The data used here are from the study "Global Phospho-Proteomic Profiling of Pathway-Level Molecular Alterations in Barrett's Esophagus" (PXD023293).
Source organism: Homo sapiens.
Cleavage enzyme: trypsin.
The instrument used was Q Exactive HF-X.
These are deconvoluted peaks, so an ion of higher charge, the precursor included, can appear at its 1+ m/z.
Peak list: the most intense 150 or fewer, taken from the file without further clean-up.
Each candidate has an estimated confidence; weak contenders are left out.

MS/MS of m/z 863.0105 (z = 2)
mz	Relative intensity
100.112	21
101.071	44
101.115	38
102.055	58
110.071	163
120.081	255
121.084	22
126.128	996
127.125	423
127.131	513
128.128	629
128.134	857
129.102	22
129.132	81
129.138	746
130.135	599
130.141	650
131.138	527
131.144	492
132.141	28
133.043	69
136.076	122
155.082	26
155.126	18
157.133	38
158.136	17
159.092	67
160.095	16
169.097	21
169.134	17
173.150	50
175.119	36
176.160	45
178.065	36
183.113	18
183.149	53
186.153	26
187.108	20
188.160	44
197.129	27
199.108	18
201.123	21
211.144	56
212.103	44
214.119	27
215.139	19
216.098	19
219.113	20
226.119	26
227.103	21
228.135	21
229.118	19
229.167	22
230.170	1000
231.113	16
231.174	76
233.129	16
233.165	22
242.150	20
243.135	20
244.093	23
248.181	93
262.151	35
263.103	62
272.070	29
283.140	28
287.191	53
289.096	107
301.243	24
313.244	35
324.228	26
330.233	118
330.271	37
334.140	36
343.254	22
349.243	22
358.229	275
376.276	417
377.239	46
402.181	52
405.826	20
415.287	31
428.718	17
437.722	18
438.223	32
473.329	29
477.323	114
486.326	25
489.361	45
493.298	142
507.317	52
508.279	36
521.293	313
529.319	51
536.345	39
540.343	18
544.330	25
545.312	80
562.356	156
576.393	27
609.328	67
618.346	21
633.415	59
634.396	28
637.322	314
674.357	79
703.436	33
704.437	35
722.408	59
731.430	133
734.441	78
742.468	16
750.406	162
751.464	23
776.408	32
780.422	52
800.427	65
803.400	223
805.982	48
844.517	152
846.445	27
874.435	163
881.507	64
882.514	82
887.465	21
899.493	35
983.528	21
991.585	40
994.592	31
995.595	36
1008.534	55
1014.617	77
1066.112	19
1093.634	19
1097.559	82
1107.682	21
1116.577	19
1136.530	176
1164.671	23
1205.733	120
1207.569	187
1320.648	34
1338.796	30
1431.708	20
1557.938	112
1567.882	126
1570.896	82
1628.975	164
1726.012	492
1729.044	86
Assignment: [TMT6plex]-GAYPIIFTAWK[TMT6plex]
Posterior probability: 99%
Modifications: a TMT 6/10/11-plex tag on the N-terminus and a TMT 6/10/11-plex tag on K11
Calculated monoisotopic mass: 1724.0067 Da
Error: -0.2 ppm
Explained intensity: 62%
Bond coverage: 9 of 10
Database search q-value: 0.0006
Protein: Armadillo repeat-containing protein 6 (ARMC6, Q6NXE6)
Protein positions: 135-145
Order not fixed by the main ion series: T8-A9
Peaks accounted for: [(376.276, "y1+ +K[TMT6plex]"), (562.356, "y2+ +W"), (734.441, "y4+ +TA"), (881.507, "y5+ +F"), (994.592, "y6+ +I"), (1107.682, "y7+ +I"), (287.191, "b1+ +[TMT6plex]-G"), (358.229, "b2+ +A"), (521.293, "b3+ +Y"), (618.346, "b4+ +P"), (731.430, "b5+ +I"), (844.517, "b6+ +I"), (991.585, "b7+ +F"), (330.233, "a2+"), (493.298, "a3+"), (703.436, "a5+"), (324.228, "int PII"), (120.081, "imm(F)"), (136.076, "imm(Y)"), (159.092, "imm(W)"), (230.170, "cleaved tag"), (126.128, "reporter ion"), (127.125, "reporter ion"), (127.131, "reporter ion"), (128.128, "reporter ion"), (128.134, "reporter ion"), (129.132, "reporter ion"), (129.138, "reporter ion"), (130.135, "reporter ion"), (130.141, "reporter ion"), (131.138, "reporter ion"), (131.144, "reporter ion"), (121.084, "imm(F) isotope"), (132.141, "reporter ion isotope"), (160.095, "imm(W) isotope"), (231.174, "cleaved tag isotope"), (995.595, "y6+ isotope")]